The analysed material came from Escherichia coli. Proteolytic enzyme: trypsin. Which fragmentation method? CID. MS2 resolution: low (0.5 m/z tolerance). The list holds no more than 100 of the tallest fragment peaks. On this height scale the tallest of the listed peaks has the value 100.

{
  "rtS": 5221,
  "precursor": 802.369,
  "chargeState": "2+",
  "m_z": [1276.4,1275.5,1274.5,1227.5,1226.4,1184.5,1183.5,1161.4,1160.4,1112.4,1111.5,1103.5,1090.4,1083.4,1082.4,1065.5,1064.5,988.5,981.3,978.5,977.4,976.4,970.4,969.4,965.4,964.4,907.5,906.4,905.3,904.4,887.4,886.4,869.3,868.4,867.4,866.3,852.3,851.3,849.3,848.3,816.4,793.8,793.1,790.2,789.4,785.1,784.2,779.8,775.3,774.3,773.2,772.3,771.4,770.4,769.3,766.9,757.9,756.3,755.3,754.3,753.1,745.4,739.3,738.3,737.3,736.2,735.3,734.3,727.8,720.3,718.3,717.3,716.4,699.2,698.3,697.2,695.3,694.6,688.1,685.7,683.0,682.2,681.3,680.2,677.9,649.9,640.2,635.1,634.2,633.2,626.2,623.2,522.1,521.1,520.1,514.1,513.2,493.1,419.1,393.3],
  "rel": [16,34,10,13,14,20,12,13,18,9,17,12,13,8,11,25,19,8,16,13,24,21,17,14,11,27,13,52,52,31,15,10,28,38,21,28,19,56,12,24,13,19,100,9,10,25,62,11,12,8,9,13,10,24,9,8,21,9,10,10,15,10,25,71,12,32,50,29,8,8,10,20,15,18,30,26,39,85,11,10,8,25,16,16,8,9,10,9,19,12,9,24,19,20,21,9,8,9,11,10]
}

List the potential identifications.
M(+15.99)TEDFLLDTEFAR
Confidence: 99%
Next best: none

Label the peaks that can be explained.
393.3 y3, 493.1 b4, 623.2 y5, 640.2 b5, 735.3 b6-H2O, 738.3 y6, 739.3 y6 M+1, 753.1 b6, 754.3 b6 M+1, 793.1 parent-H2O(2+), 848.3 b7-H2O, 849.3 b7-H2O M+1, 851.3 y7, 852.3 y7 M+1, 866.3 b7, 964.4 y8, 965.4 y8 M+1, 981.3 b8, 1064.5 b9-H2O, 1082.4 b9, 1083.4 b9 M+1, 1111.5 y9, 1112.4 y9 M+1, 1226.4 y10, 1227.5 y10 M+1